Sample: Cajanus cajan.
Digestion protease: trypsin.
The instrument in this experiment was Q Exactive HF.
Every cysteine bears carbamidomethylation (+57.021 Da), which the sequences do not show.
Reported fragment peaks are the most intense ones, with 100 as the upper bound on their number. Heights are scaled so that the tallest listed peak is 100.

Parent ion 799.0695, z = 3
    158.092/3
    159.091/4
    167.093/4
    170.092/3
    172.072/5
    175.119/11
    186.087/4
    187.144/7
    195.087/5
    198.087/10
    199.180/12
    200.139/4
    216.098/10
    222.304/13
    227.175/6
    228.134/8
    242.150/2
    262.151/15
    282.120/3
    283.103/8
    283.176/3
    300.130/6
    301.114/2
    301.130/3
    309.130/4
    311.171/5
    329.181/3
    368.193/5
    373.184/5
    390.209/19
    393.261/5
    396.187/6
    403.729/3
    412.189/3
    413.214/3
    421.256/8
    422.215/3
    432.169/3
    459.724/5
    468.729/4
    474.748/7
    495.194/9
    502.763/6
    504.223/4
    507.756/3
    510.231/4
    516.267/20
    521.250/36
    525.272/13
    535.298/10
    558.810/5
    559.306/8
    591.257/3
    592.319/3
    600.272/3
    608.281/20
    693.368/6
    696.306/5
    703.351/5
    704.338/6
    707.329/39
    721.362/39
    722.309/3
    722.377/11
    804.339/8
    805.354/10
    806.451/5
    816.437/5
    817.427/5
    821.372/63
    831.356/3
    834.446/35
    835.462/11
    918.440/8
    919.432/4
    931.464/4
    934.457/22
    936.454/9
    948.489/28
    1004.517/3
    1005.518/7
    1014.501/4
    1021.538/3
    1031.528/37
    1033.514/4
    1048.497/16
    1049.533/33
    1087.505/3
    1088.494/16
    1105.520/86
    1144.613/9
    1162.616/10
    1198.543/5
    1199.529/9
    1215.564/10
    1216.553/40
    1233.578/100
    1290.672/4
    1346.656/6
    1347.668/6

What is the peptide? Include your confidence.
LLGHNGEINTIQGNLNWMQSR (prob. 99%)

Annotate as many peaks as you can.
y(1)-NH3 = 158.09; Imm-W = 159.09; int GH-CO = 167.09; int NG = 172.07; y(1) = 175.12; int QG = 186.09; int GH = 195.09; int NT-H2O = 198.09; a(2) = 199.18; int IN-CO = 200.14; int NT = 216.10; b(2) = 227.18; int IN = 228.13; int IQ = 242.15; y(2) = 262.15; int NGE-H2O = 283.10; int QGN = 300.13; int NGE = 301.11; int NW = 301.13; int GHN = 309.13; int INT-H2O = 311.17; int INT = 329.18; y(3)-NH3 = 373.18; y(3) = 390.21; a(4) = 393.26; int IQGN = 413.21; b(4) = 421.26; int LGHN = 422.22; int NWM = 432.17; b(9)^2+ = 474.75; y(4)-NH3 = 504.22; b(10)-H2O^2+ = 516.27; y(4) = 521.25; b(10)^2+ = 525.27; b(5) = 535.30; b(6) = 592.32; y(10)-H2O^2+ = 608.28; a(7) = 693.37; b(7)-H2O = 703.35; b(7)-NH3 = 704.34; y(5) = 707.33; b(7) = 721.36; y(6)-NH3 = 804.34; a(8) = 806.45; b(8)-H2O = 816.44; b(8)-NH3 = 817.43; y(6) = 821.37; b(8) = 834.45; b(9)-NH3 = 931.46; y(7) = 934.46; b(9) = 948.49; a(10) = 1021.54; b(10)-H2O = 1031.53; y(8) = 1048.50; b(10) = 1049.53; y(9)-H2O = 1087.51; y(9)-NH3 = 1088.49; y(9) = 1105.52; b(11)-H2O = 1144.61; b(11) = 1162.62; y(10)-H2O = 1215.56; y(10)-NH3 = 1216.55; y(10) = 1233.58; b(12) = 1290.67; y(11) = 1346.66; y(11) M+1 = 1347.67

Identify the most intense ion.
The signal at m/z 1233.578 corresponds to y(10), namely the last 10 residues (QGNLNWMQSR), charge 1+.

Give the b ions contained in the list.
b2, b4, b5, b6, b7, b8, b9, b10, b11 and b12.

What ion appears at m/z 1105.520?
What appears at m/z 1105.520 is y(9), namely the last 9 residues (GNLNWMQSR), charge 1+.

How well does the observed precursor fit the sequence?
Calculated m/z 799.0694 implies an error of +0.2 ppm.